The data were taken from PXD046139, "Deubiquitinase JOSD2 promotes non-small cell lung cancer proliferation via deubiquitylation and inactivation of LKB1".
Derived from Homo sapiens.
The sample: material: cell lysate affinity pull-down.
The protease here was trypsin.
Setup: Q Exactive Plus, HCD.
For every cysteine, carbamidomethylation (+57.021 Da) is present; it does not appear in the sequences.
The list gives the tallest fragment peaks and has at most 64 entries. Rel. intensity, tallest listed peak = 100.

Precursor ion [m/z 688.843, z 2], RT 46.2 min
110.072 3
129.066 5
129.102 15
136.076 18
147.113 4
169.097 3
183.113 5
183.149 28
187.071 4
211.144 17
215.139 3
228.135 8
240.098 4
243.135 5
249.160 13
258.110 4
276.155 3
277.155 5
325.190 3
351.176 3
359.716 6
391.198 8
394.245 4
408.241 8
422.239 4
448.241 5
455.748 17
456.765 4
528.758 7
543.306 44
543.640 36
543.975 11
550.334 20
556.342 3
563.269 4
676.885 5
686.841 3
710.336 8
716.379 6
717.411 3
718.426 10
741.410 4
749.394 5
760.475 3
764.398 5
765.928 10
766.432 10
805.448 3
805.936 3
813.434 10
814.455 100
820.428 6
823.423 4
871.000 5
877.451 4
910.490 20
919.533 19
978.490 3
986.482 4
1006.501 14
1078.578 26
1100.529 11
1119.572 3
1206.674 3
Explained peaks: y1-H2O (129.10); imm. Y (136.08); y1 (147.11); a2 (249.16); b2 (277.16); b3 (391.20); y4 (448.24); y5 (563.27); y6 (710.34); y7 (823.42); y8 (986.48); y9 (1100.53)
Peptide call: YINYIFN[+0.9840]DSVK
Certainty: fairly high
Other candidates: none
Calculated mass: 1375.6660 Da
Backbone bonds with an ion: 7 of 10
From protein: E3 ISG15--protein ligase HERC5 (HERC5, Q9UII4)
Protein's organism: Homo sapiens
Measured neutral mass: 1375.671 Da
Stretches of unproven order: Y1-I2, D8-V10